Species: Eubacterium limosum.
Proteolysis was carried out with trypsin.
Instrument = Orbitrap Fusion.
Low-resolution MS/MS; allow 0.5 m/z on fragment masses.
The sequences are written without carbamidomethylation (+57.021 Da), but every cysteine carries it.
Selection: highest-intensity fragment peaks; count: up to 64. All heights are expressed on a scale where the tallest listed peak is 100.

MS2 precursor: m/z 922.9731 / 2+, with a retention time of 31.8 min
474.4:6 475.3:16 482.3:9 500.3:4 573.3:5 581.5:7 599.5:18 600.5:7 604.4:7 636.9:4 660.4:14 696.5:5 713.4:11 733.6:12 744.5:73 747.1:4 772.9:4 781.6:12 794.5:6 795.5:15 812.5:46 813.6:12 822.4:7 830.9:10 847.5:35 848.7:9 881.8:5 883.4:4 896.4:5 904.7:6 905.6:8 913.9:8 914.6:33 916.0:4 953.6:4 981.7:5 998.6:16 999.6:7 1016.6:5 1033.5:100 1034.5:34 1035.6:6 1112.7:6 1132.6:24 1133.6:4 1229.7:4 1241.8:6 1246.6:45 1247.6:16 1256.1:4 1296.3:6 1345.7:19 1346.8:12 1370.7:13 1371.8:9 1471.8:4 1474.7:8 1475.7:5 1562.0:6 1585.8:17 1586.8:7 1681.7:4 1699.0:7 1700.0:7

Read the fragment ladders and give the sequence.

For the precursor at m/z 922.9731 in charge state 2+, the neutral mass is 1843.932 Da.

For the y series, read from the C-terminus and start from water plus a proton (19.018):
y ion 475.3: +456.3 = an unassigned stretch
y ion 604.4: +129.1 = E
y ion 733.6: +129.2 = E
y ion 847.5: +113.9 = N
y ion 1033.5: +186.0 = W
y ion 1132.6: +99.1 = V
y ion 1246.6: +114.0 = N
y ion 1345.7: +99.1 = V
y ion 1474.7: +129.0 = E
From: last y ion; to: whole peptide (MH+); difference: 370.2 = an unassigned stretch

b-ion ladder, read starting at the N-terminus, from a single proton (1.007):
b ion 500.3: +499.3 = an unassigned stretch
b ion 599.5: +99.2 = V
b ion 713.4: +113.9 = N
b ion 812.5: +99.1 = V
b ion 998.6: +186.1 = W
b ion 1112.7: +114.1 = N
b ion 1370.7: +258.0 = perhaps E + E
b ion 1471.8: +101.1 = T
b ion 1585.8: +114.0 = N
b ion 1699.0: +113.2 = L/I
Beyond the last b ion, up to the whole peptide (MH+, less water): 127.9 = K/Q

Putting the steps together: (370.2 Da)EVNVWNEETNL(K/Q). This is not a full sequence. I and L are not distinguished.

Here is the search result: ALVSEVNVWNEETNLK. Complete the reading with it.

ALVS accounts for the 370.2 gap (calc. 370.222).
The peptide's calculated mass is 1843.932 Da.

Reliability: 99%
Labelled peaks:
mz,ion
1033.5,y8
812.5,b8
1246.6,y10
847.5,y7
1034.5,y8 isotope
1132.6,y9
1345.7,y11
599.5,b6
1585.8,b14
998.6,b9
475.3,y4
1247.6,y10 isotope
795.5,b8-NH3
1370.7,b12
781.6,y13^2
813.6,b8 isotope
1346.8,y11 isotope
733.6,y6
713.4,b7
830.9,y14^2
1371.8,b12 isotope
482.3,b5-H2O
1474.7,y12
1700.0,b15 isotope
1699.0,b15
600.5,b6 isotope
999.6,b9 isotope
604.4,y5
581.5,b6-H2O
1586.8,b14 isotope
794.5,b8-H2O
1112.7,b10
696.5,b7-NH3
1475.7,y12 isotope
981.7,b9-NH3
1016.6,y8-NH3
500.3,b5
1471.8,b13
1229.7,y10-NH3
1133.6,y9 isotope